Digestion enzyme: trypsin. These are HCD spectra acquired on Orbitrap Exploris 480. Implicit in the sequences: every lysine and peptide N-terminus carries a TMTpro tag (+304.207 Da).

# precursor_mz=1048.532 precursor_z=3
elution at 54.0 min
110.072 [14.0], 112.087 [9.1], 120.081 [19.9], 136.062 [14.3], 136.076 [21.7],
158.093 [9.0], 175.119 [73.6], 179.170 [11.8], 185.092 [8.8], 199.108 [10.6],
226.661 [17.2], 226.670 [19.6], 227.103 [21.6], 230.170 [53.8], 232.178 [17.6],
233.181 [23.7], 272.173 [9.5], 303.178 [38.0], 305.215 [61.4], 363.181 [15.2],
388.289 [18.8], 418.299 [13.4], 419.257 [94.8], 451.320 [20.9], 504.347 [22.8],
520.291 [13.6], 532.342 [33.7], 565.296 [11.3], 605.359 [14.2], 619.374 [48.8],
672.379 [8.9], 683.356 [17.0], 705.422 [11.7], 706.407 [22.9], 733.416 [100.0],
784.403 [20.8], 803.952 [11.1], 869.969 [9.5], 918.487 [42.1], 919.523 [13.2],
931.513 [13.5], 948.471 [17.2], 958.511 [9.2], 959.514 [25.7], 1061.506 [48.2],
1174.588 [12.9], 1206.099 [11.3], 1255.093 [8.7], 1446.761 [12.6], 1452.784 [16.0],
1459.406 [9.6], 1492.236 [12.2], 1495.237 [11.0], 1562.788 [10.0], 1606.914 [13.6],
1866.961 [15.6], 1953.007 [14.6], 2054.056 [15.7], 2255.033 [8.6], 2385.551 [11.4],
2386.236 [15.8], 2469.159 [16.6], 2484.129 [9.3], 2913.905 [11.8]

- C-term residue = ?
  R, that is, arginine.

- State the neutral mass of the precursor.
  Mass (neutral) 3142.574 Da, computed as (m/z − 1.00728) × 3.

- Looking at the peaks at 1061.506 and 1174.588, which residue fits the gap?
  Peak-to-peak difference 113.082; matches leucine or isoleucine (L/I), residue mass 113.084.

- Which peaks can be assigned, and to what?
  175.12 = y1; 520.29 = y4; 683.36 = y5; 784.40 = y6; 1061.51 = y8; 1174.59 = y9; 803.95 = y10 2+; 1953.01 = y14; 2054.06 = y15; 1206.10 = y18 2+; 419.26 = b1; 532.34 = b2; 619.37 = b3; 733.42 = b4; 959.51 = b6; 158.09 = y1-NH3; 504.35 = a2; 705.42 = a4; 931.51 = a6; 199.11 = internal PE-CO; 227.10 = internal PE; 112.09 = immonium R-NH3; 136.08 = immonium Y; 305.22 = cleaved tag

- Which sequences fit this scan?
  NLSNPEMTSGSDKINYTYMLTR (firm, 99%)

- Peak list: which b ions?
  b1, b2, b3, b4 and b6.

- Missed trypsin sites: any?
  Yes, 1; the enzyme did not cut after K13.

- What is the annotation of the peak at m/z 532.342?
  You are looking at b2 at m/z 532.342, which corresponds to the first 2 residues (NL), charge 1+.